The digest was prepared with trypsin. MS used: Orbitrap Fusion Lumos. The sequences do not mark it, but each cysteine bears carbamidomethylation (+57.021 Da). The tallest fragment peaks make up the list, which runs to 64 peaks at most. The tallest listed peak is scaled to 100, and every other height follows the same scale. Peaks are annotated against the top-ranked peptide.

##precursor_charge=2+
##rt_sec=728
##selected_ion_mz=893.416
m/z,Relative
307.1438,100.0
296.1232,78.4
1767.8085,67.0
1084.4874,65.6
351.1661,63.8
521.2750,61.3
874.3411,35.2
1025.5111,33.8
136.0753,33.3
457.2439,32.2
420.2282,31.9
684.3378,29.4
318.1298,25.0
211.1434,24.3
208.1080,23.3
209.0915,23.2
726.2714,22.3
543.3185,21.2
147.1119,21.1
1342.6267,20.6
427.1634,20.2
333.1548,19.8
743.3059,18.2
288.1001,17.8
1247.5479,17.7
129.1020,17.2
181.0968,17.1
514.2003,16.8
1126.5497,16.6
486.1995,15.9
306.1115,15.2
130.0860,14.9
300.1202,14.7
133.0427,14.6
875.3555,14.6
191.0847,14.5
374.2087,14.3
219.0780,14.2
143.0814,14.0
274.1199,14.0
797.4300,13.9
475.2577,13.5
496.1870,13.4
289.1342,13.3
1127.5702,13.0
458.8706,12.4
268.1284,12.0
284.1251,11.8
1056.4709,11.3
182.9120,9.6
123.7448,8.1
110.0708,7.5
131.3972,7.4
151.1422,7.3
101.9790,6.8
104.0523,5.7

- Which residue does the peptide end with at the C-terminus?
  K (lysine).

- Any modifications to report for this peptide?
  None to report.

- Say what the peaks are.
  immonium M 104.05
y1-H2O 129.10
y1-NH3 130.09
immonium C(cam) 133.04
immonium Y 136.08
y1 147.11
internal SM-CO 191.08
b2-H2O 208.11
b2-NH3 209.09
internal PL 211.14
internal SM 219.08
internal LC 274.12
internal SMS-H2O 288.10
y2-H2O 289.13
b3-NH3 296.12
internal SET-H2O 300.12
internal SMS 306.11
y2 307.14
internal SET 318.13
internal PLY 374.21
y3 420.23
b4-NH3 427.16
internal PLYT 475.26
b5-NH3 514.20
y4 521.28
y5 684.34
b7-H2O 743.31
y6 797.43
b8-H2O 874.34
y8 1025.51
b10-H2O 1084.49
y9 1126.55
b11-H2O 1247.55
y11 1342.63

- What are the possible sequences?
    QPSMSETMPLYTLCK [very high]

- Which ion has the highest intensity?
  The peak at m/z 307.1438 belongs to y2, i.e. the last 2 residues (CK), charge 1+.

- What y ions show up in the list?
  y1, y2, y3, y4, y5, y6, y8, y9 and y11.